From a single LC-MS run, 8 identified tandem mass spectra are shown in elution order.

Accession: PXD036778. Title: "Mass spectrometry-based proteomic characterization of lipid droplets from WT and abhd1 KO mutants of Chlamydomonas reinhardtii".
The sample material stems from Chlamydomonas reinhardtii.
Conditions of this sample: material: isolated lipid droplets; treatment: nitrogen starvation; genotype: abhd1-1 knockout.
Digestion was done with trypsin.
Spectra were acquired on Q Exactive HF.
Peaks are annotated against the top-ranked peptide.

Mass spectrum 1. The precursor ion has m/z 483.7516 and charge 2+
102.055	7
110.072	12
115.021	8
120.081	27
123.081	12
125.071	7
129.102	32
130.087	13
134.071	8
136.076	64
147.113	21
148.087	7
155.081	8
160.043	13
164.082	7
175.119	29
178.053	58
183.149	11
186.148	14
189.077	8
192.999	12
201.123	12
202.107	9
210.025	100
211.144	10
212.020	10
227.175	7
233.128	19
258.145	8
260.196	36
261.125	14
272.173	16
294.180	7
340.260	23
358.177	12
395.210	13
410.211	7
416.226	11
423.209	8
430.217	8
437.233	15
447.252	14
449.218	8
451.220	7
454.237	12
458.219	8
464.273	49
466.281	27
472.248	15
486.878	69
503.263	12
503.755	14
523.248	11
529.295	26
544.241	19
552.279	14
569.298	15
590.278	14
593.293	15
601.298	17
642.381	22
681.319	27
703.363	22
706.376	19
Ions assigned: 129.102 (y_1-H2O) | 130.087 (y_1-NH3) | 136.076 (imm Y) | 147.113 (y_1) | 233.128 (a_2) | 260.196 (y_2) | 261.125 (b_2) | 529.295 (y_5-CH4SO) | 593.293 (y_5) | 642.381 (y_6-CH4SO) | 706.376 (y_6)
Candidate peptides:
* YPLM[Oxidation]ADLK (98%)
Modifications: oxidation on M4
Chemical formula: C44H71N9O13S
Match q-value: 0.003

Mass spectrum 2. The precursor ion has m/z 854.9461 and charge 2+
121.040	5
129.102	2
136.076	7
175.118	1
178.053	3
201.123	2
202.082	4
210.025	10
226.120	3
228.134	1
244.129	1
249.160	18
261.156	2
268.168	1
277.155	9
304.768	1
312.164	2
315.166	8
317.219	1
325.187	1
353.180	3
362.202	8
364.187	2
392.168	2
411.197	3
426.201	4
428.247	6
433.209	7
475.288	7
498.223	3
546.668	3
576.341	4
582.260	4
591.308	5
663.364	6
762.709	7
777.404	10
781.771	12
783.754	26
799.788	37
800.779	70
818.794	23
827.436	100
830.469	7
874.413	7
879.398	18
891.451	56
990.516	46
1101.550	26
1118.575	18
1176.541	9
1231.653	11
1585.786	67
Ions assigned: 129.102 (y_1-H2O) | 136.076 (imm Y) | 244.129 (y_2-NH3) | 249.160 (a_2) | 261.156 (y_2) | 277.155 (b_2) | 315.166 (int. LSN) | 362.202 (y_3) | 364.187 (b_3) | 428.247 (int. LSNL) | 475.288 (y_4) | 576.341 (y_5) | 591.308 (b_5) | 663.364 (y_6) | 777.404 (y_7) | 874.413 (y_8-NH3) | 891.451 (y_8) | 990.516 (y_9) | 1101.550 (y_10-NH3) | 1118.575 (y_10) | 1231.653 (y_11)
Candidate peptides:
* YLSNLQVNNSTLTNK (99%)
Modifications: none
Chemical formula: C73H121N21O26
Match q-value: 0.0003

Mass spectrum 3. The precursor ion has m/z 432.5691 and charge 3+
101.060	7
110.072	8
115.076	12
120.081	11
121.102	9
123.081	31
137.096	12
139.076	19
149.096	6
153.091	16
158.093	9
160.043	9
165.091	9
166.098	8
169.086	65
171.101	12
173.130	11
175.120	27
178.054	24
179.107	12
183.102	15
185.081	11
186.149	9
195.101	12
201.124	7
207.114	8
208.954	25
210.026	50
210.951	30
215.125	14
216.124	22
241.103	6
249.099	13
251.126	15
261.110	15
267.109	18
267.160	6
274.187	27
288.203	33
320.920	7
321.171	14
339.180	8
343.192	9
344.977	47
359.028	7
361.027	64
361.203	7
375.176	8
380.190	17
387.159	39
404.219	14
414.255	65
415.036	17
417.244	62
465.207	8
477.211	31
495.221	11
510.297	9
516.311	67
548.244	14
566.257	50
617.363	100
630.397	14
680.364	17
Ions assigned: 110.072 (imm H) | 158.093 (y_1-NH3) | 175.120 (y_1) | 249.099 (b_2-H2O) | 267.109 (b_2) | 288.203 (y_2) | 380.190 (b_3) | 417.244 (y_3) | 477.211 (b_4-H2O) | 495.221 (b_4) | 516.311 (y_4) | 548.244 (b_5-H2O) | 566.257 (b_5) | 617.363 (y_5)
Candidate peptides:
* EHLDALTVELR (99%)
Modifications: none
Chemical formula: C56H94N16O19
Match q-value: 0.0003
Source protein: GOLD domain-containing protein (CHLRE_07g315900v5, A0A2K3DIN7)

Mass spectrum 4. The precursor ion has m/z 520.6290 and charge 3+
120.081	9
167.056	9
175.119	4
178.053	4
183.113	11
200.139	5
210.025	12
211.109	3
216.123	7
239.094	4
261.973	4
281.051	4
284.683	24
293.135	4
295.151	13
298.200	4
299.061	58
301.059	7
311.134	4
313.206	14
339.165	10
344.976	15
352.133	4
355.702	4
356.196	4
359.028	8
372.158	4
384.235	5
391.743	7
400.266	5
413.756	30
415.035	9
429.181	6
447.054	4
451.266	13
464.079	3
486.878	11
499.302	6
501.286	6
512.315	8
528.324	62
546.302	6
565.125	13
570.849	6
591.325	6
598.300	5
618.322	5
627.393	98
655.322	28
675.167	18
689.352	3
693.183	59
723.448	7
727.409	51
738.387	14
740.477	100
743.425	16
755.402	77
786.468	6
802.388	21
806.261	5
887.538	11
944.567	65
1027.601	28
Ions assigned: 120.081 (imm F) | 200.139 (a_2) | 211.109 (b_2-NH3) | 339.165 (b_3-NH3) | 352.133 (int. M[Oxidation]GF) | 356.196 (b_3) | 384.235 (int. VQR) | 400.266 (y_3) | 451.266 (b_4-H2O) | 528.324 (y_4) | 546.302 (y_9²⁺) | 598.300 (b_5-H2O) | 627.393 (y_5) | 655.322 (b_6-H2O) | 723.448 (y_6-NH3) | 740.477 (y_6) | 802.388 (b_7-H2O) | 887.538 (y_7) | 944.567 (y_8) | 1027.601 (y_9-CH4SO)
Candidate peptides:
* QVQIM[Oxidation]GFLVQRPK (99%)
Modifications: oxidation on M5
Chemical formula: C70H118N20O18S
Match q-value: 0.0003

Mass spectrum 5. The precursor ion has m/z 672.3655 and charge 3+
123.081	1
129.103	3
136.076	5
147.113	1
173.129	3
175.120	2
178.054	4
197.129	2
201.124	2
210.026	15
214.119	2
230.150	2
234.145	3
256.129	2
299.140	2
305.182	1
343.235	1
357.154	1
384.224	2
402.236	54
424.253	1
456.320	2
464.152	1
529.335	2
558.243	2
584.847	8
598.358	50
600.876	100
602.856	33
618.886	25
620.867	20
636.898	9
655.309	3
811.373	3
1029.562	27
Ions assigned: 129.103 (y_1-H2O) | 136.076 (imm Y) | 147.113 (y_1) | 230.150 (b_2) | 234.145 (y_2) | 256.129 (int. PAS) | 305.182 (y_3) | 343.235 (b_3) | 357.154 (int. QNN) | 384.224 (y_4-H2O) | 402.236 (y_4) | 456.320 (b_4) | 598.358 (y_6)
Candidate peptides:
* TKLIEYAEQNNIPVPASK (90%)
Modifications: none
Chemical formula: C90H147N23O29
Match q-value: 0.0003
Source protein: argininosuccinate synthase (CHLRE_09g416050v5, A8J506)

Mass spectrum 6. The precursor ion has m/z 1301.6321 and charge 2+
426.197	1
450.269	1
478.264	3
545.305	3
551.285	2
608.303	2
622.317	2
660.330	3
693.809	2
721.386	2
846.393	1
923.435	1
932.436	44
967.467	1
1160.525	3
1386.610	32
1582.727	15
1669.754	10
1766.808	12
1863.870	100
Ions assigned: 478.264 (int. PPSPV) | 545.305 (y_5) | 608.303 (int. PVPEAN) | 660.330 (y_6) | 693.809 (y_13²⁺) | 721.386 (b_8-H2O) | 846.393 (y_8) | 923.435 (y_18-H2O²⁺) | 932.436 (y_18²⁺) | 1160.525 (y_11) | 1386.610 (y_13) | 1582.727 (y_15) | 1669.754 (y_16) | 1766.808 (y_17) | 1863.870 (y_18)
Candidate peptides:
* VTIEGPAAPPSPVPEANEADDEAVAR (90%)
Modifications: none
Chemical formula: C111H176N30O42
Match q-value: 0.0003
Source protein: Uncharacterized protein (CHLRE_03g196900v5, A8IWT7)

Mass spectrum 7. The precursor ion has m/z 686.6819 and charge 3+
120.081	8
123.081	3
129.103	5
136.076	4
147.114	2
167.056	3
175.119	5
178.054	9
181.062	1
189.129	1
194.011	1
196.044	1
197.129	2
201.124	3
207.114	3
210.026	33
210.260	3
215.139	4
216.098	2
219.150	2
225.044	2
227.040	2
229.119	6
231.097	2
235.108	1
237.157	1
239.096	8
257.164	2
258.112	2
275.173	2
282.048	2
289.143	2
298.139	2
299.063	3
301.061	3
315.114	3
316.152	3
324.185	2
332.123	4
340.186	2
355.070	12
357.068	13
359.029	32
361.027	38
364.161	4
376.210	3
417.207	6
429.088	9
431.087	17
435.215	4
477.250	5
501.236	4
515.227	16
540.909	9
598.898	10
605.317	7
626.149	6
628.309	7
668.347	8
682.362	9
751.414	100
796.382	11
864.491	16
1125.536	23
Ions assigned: 120.081 (imm F) | 129.103 (y_1-H2O) | 147.114 (y_1) | 201.124 (a_2) | 229.119 (b_2) | 257.164 (y_2-H2O) | 275.173 (y_2) | 298.139 (b_3-H2O) | 316.152 (b_3) | 340.186 (int. LPE) | 364.161 (int. PEH) | 376.210 (y_6²⁺) | 477.250 (int. LPEH) | 751.414 (y_6) | 864.491 (y_7)
Candidate peptides:
* IDSFLTESSDVLPEHIQK (90%)
Modifications: none
Chemical formula: C91H144N22O32
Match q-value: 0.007
Source protein: ABC transporter domain-containing protein (CHLRE_07g313250v5, A0A2K3DIH7)

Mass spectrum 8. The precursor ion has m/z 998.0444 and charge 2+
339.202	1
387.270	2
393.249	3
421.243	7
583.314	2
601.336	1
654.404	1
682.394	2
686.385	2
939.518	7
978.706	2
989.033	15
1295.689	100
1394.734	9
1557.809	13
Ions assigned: 339.202 (b_3) | 387.270 (y_3) | 421.243 (b_4-NH3) | 583.314 (b_5-H2O) | 601.336 (b_5) | 682.394 (b_6-H2O) | 686.385 (y_6) | 939.518 (y_9) | 989.033 (precursor-H2O²⁺) | 1295.689 (y_13) | 1557.809 (y_15)
Candidate peptides:
* QPLVYVPTGTPGVPSDLVR (90%)
Modifications: none
Chemical formula: C91H147N23O27
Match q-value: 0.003
Source protein: Uncharacterized protein (CHLRE_12g551350v5, A0A2K3D657)